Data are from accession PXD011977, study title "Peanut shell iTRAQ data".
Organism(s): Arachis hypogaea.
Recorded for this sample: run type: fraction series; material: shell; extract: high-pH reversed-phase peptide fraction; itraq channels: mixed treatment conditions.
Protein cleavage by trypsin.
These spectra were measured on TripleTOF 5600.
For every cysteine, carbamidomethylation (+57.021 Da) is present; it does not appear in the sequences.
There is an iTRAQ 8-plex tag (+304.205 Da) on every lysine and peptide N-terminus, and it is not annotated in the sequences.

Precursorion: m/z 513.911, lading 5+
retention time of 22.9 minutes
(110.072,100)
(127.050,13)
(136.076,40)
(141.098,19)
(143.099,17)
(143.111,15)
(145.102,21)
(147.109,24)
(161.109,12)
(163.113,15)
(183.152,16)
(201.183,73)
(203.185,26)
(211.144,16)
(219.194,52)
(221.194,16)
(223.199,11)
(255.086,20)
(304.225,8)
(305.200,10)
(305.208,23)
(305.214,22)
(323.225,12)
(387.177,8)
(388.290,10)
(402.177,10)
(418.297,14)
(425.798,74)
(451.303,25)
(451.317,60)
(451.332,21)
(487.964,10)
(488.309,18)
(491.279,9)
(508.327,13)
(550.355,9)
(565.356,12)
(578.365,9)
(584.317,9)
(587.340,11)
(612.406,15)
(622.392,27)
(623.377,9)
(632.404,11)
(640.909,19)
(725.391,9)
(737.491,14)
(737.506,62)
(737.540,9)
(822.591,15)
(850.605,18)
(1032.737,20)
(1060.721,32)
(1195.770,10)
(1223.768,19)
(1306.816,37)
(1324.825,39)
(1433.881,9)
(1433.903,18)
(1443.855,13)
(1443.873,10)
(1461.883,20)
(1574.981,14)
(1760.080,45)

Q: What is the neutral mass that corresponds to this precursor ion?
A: 2564.519 Da, found by subtracting 1.00728 from the m/z and multiplying the difference by 5.

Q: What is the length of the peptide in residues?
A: It has 15 residues.

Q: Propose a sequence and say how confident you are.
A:
1. KIPLYTHIANLAGNK: near certain

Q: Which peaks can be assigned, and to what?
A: 110.072 -> imm(H); 425.798 -> b2^2; 737.506 -> b1; 451.317 -> y1; 1760.080 -> b10; 136.076 -> imm(Y); 1324.825 -> b6; 1306.816 -> b6-18; 1060.721 -> b4; 622.392 -> y3; 305.208 -> intact tag; 1461.883 -> b7; 1032.737 -> a4; 1223.768 -> b5; 850.605 -> b2; 1433.903 -> a7; 211.144 -> int(IP); 612.406 -> b5^2; 822.591 -> a2; 1574.981 -> b8; 565.356 -> y2; 1443.873 -> b7-18; 487.964 -> b7^3; 402.177 -> int(YTH); 725.391 -> int(PLYTHI)

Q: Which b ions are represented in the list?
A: b1, b2, b4, b5, b6, b7, b8 and b10.

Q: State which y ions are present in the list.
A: y1, y2 and y3.